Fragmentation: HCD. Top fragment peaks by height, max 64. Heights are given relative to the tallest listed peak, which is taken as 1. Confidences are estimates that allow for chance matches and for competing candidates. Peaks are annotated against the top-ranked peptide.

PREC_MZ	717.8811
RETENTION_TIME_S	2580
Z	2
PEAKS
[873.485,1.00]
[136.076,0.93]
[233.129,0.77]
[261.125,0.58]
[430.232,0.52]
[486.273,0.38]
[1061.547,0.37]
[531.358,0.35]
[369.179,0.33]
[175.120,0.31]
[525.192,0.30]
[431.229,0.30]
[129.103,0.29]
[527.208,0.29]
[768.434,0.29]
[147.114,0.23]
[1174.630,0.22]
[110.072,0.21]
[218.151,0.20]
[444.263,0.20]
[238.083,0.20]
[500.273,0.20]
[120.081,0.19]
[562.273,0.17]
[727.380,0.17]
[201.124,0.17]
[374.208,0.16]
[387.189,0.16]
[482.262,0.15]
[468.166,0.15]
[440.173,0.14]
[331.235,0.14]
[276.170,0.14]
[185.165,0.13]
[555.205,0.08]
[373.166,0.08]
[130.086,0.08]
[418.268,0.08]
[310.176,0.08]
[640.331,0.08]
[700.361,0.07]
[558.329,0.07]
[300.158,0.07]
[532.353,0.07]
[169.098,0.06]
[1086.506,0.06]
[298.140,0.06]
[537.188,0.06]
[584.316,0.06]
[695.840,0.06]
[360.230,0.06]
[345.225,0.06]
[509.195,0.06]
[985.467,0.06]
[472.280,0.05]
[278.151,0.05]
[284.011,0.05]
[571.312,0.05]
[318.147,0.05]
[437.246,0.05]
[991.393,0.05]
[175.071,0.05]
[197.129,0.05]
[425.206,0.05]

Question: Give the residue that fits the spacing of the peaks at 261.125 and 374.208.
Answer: Delta = 113.083; match: leucine or isoleucine (L/I) (residue mass 113.084).

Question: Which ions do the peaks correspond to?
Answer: 147.114 [y1 +K], 430.232 [y4 +PGE], 558.329 [y5 +K], 873.485 [y8 +PAF], 437.246 [y8^2+], 1061.547 [y10 +GM], 1174.630 [y11 +L], 261.125 [b2 +PY], 374.208 [b3 +L], 431.229 [b4 +G], 562.273 [b5 +M], 129.103 [y1-H2O], 130.086 [y1-NH3], 233.129 [a2], 169.098 [int. PA], 276.170 [int. FK], 444.263 [int. PAFK], 120.081 [Imm-F], 136.076 [Imm-Y]

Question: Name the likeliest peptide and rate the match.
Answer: {"PYLGMPAFKPGEK": 0.99}